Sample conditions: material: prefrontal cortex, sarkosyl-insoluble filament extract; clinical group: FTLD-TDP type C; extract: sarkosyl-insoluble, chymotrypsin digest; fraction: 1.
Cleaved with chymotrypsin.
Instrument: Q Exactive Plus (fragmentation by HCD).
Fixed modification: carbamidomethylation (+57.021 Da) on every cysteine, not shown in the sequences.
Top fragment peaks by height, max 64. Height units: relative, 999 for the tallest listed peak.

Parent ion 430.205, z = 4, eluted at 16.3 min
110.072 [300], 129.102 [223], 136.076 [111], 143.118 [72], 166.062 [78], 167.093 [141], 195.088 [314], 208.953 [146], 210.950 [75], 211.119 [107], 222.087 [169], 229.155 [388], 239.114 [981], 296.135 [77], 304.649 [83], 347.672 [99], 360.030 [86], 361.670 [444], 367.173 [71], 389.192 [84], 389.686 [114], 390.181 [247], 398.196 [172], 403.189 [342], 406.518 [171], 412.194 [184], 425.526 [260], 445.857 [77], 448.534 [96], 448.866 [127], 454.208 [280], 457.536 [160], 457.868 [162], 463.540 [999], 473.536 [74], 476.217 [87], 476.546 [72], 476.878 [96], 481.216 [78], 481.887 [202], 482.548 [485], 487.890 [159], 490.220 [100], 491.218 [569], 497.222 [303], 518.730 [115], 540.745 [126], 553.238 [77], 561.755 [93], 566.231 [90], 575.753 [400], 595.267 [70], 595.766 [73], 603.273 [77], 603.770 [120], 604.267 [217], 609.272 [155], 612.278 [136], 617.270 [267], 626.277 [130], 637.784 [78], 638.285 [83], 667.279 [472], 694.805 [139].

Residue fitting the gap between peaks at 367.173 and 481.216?
A difference of 114.043 is observed; it matches asparagine (N), residue mass 114.043.

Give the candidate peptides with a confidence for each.
THGANADARGEHGNTPL (confident)

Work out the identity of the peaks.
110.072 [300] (immonium H), 129.102 [223] (unassigned), 136.076 [111] (unassigned), 143.118 [72] (unassigned), 166.062 [78] (unassigned), 167.093 [141] (unassigned), 195.088 [314] (unassigned), 208.953 [146] (unassigned), 210.950 [75] (unassigned), 211.119 [107] (a2), 222.087 [169] (unassigned), 229.155 [388] (y2), 239.114 [981] (b2), 296.135 [77] (b3), 304.649 [83] (unassigned), 347.672 [99] (unassigned), 360.030 [86] (unassigned), 361.670 [444] (unassigned), 367.173 [71] (b4), 389.192 [84] (unassigned), 389.686 [114] (unassigned), 390.181 [247] (unassigned), 398.196 [172] (unassigned), 403.189 [342] (unassigned), 406.518 [171] (b12+++), 412.194 [184] (unassigned), 425.526 [260] (b13+++), 445.857 [77] (unassigned), 448.534 [96] (unassigned), 448.866 [127] (unassigned), 454.208 [280] (unassigned), 457.536 [160] (unassigned), 457.868 [162] (unassigned), 463.540 [999] (b14+++), 473.536 [74] (unassigned), 476.217 [87] (unassigned), 476.546 [72] (unassigned), 476.878 [96] (unassigned), 481.216 [78] (b5), 481.887 [202] (unassigned), 482.548 [485] (unassigned), 487.890 [159] (unassigned), 490.220 [100] (unassigned), 491.218 [569] (unassigned), 497.222 [303] (b15+++), 518.730 [115] (unassigned), 540.745 [126] (b11++), 553.238 [77] (unassigned), 561.755 [93] (unassigned), 566.231 [90] (unassigned), 575.753 [400] (unassigned), 595.267 [70] (unassigned), 595.766 [73] (unassigned), 603.273 [77] (unassigned), 603.770 [120] (unassigned), 604.267 [217] (unassigned), 609.272 [155] (b12++), 612.278 [136] (unassigned), 617.270 [267] (unassigned), 626.277 [130] (unassigned), 637.784 [78] (b13++), 638.285 [83] (b13++ 13C), 667.279 [472] (b7), 694.805 [139] (b14++).